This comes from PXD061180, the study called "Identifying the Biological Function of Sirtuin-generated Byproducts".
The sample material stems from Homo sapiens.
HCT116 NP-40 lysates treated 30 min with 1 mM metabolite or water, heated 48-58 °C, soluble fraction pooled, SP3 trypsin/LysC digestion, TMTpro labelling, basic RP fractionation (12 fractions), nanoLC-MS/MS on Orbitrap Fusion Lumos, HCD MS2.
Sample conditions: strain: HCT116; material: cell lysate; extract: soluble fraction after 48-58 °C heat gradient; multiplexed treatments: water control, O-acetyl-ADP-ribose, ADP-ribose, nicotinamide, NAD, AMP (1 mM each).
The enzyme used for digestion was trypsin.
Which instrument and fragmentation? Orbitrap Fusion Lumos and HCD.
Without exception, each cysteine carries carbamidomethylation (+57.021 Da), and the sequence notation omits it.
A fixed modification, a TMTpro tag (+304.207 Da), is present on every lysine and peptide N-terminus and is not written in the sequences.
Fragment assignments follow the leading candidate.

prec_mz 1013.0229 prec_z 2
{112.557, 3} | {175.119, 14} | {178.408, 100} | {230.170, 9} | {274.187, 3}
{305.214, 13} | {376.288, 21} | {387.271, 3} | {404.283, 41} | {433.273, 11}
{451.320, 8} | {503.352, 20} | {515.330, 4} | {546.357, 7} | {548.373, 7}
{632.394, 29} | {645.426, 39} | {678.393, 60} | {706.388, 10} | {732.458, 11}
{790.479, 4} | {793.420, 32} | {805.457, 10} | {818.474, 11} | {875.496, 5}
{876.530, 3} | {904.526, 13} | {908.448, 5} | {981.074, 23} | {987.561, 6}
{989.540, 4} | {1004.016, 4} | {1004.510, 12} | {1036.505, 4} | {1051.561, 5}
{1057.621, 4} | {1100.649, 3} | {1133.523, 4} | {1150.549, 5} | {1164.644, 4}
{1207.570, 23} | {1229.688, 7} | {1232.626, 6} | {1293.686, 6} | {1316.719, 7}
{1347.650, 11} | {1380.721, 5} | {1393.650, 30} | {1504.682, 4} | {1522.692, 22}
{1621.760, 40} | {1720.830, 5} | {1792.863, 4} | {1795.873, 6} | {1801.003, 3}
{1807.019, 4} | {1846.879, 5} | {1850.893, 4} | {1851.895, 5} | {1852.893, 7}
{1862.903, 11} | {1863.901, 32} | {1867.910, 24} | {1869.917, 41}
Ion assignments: 175.12 = y(1) +R; 274.19 = y(2) +V; 387.27 = y(3) +L; 515.33 = y(4) +Q; 678.39 = y(5) +Y; 793.42 = y(6) +D; 908.45 = y(7) +D; 1036.51 = y(8) +Q; 1150.55 = y(9) +N; 1207.57 = y(10) +G; 1393.65 = y(11) +W; 1522.69 = y(12) +E; 1621.76 = y(13) +V; 404.28 = b(1) +V; 503.35 = b(2) +V; 632.39 = b(3) +E; 818.47 = b(4) +W; 875.50 = b(5) +G; 989.54 = b(6) +N; 1232.63 = b(8) +QD; 1347.65 = b(9) +D; 1133.52 = y(9)-17; 1504.68 = y(12)-18; 376.29 = a(1); 790.48 = a(4); 1004.02 = precursor-18^2+; 1004.51 = precursor-17^2+; 305.21 = cleaved tag
Best match: VVEWGNQDDYQLVR (99%)
Formula: C84[13C]7H138N22[15N]2O28
Monoisotopic mass: 2024.0288 Da
Bonds covered: 13 of 13
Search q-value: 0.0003
Cleavage: one end was not made by the enzyme
Order not fixed by the main ion series: none